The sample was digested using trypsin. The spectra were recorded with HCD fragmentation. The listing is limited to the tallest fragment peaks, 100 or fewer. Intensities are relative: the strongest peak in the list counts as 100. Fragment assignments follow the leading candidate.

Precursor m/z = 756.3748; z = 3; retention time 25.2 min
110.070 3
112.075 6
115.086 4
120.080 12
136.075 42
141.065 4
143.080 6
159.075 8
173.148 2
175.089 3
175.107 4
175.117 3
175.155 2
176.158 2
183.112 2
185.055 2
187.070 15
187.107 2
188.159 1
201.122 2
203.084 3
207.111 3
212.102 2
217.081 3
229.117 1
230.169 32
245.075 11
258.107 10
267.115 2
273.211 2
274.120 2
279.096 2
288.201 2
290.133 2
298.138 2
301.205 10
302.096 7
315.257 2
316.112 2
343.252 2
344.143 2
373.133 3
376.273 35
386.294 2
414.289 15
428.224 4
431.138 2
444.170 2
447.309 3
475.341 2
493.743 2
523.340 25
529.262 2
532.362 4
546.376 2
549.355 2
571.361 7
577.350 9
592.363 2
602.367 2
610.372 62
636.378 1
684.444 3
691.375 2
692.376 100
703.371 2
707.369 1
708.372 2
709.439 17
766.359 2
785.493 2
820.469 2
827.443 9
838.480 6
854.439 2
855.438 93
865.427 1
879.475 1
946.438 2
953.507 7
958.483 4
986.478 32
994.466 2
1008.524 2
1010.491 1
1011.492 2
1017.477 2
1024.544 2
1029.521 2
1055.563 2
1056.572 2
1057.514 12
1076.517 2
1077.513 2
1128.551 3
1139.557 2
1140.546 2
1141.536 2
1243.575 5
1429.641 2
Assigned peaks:
ion	m/z
y1 +K(tmt)	376.27
y2 +F	523.34
y3 +S	610.37
y4 +V	709.44
y5 +E	838.48
y6 +D	953.51
y7 +A	1024.54
b1 +(tmt)-A	301.21
b2 +I	414.29
b3 +Y	577.35
b4 +D	692.38
b5 +Y	855.44
b6 +M	986.48
b7 +A	1057.51
b8 +A	1128.55
b9 +D	1243.58
b11 +AD	1429.64
y3-H2O	592.36
y5-H2O	820.47
a1	273.21
a2	386.29
a3	549.36
a5	827.44
a6	958.48
a7	1029.52
internal AA-CO	115.09
internal AA	143.08
internal AD-CO	159.08
internal MA-CO	175.09
internal AD	187.07
internal VS	187.11
internal EV-CO	201.12
internal MA	203.08
internal DE-CO	217.08
internal EV	229.12
internal DE	245.08
internal AAD	258.11
internal MAA	274.12
internal YD	279.10
internal DAD	302.10
internal ADE	316.11
internal DEV	344.14
internal ADAD	373.13
internal DADE	431.14
imm(F)	120.08
imm(Y)	136.08
whole tag	230.17
Peptide matches:
1) (tmt)-AIYDYMAADADEVSFK(tmt)	0.99
Modified residues: a TMT 6/10/11-plex tag on the N-terminus and a TMT 6/10/11-plex tag on K16; Chemical formula: C97[13C]8H157N19[15N]2O32S; Precursor error: -9.1 ppm; Explained intensity: 84%; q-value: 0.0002; Precursor neutral mass: 2266.103 Da; Order taken from the database: none